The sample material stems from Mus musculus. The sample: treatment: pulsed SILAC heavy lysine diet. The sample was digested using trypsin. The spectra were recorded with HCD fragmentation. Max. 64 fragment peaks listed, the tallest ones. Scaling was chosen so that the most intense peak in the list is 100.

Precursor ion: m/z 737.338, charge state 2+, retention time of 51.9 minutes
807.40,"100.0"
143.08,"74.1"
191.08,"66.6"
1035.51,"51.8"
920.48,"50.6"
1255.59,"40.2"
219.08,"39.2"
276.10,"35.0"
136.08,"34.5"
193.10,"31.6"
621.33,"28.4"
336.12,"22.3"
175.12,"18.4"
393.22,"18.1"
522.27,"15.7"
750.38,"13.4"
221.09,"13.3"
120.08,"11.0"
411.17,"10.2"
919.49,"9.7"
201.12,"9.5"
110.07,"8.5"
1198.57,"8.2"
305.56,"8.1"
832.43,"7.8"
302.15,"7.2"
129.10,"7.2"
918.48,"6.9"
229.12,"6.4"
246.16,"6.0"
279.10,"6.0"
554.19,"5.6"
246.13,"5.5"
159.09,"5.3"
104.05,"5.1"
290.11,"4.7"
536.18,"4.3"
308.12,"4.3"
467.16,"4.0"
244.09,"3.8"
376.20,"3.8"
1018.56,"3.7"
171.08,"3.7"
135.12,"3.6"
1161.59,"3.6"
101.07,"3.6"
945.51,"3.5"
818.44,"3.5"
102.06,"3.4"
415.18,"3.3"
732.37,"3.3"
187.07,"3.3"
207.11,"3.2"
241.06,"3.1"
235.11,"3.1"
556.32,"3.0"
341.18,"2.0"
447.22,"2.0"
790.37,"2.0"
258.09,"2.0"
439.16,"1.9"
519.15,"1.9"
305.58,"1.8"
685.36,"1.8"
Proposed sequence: SMGYDLGEVEFAR
Probability: 0.99
Mods: none | Elemental formula: C64H96N16O22S | Theoretical neutral mass: 1472.6606 Da | Backbone bonds with an ion: 11 of 12 | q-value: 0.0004 | Protein: Alpha-actinin-3 (Actn3, O88990) | Protein's organism: Mus musculus | Cleavage: one end was not made by the enzyme | Order taken from the database: S1-M2
Labelled peaks: 807.40 y7 | 191.08 a2 | 1035.51 y9 | 920.48 y8 | 1255.59 y11 | 219.08 b2 | 276.10 b3 | 136.08 imm. Y | 193.10 internal GY-CO | 621.33 y5 | 336.12 internal GYD | 175.12 y1 | 393.22 y3 | 522.27 y4 | 750.38 y6 | 221.09 internal GY | 120.08 imm. F | 411.17 a4 | 201.12 internal DL-CO | 1198.57 y10 | 229.12 internal DL | 246.16 y2 | 279.10 internal YD | 554.19 b5 | 104.05 imm. M | 536.18 b5-H2O | 467.16 internal MGYD | 376.20 y3-NH3 | 102.06 imm. E | 415.18 internal DLGE | 732.37 y6-H2O | 187.07 internal GE | 447.22 internal VEFA | 790.37 y7-NH3 | 258.09 b3-H2O | 439.16 b4